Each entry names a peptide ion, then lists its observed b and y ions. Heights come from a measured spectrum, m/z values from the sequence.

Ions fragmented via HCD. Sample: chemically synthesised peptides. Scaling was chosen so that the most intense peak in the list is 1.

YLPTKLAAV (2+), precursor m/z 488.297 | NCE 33
118.086 0.130 y1, 189.123 0.100 y2, 277.155 0.200 b2, 350.224 1.000 y7^2, 373.245 0.020 y4, 501.340 0.170 y5,
602.387 0.260 y6, 699.440 0.750 y7, 812.524 0.010 y8

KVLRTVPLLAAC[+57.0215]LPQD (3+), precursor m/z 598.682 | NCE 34
134.045 0.070 y1, 228.171 0.020 b2, 262.103 0.170 y2, 349.240 0.020 b6^2, 359.156 1.000 y3, 397.766 0.040 b7^2,
454.308 0.140 b8^2, 472.240 0.030 y4, 497.356 0.060 b4, 510.850 0.360 b9^2, 546.369 0.590 b10^2, 581.887 0.380 b11^2,
661.902 0.210 b12^2, 697.472 0.090 b6, 718.445 0.070 b13^2, 794.525 0.010 b7, 907.609 0.080 b8, 1020.693 0.060 b9,
1091.730 0.030 b10, 1162.767 0.070 b11

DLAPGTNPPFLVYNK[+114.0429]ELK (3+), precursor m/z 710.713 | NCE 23
147.113 0.010 y1, 229.118 0.400 b2, 260.197 0.020 y2, 300.155 0.220 b3, 454.745 0.030 y6^2, 504.280 0.020 y7^2,
631.377 0.010 y4, 731.409 0.100 y11^2, 745.420 0.030 y5, 788.430 0.020 y12^2, 838.954 0.010 y13^2, 867.465 0.030 y14^2,
908.484 0.090 y6, 915.991 1.000 y15^2, 951.510 0.100 y16^2, 1007.552 0.030 y7, 1461.810 0.020 y11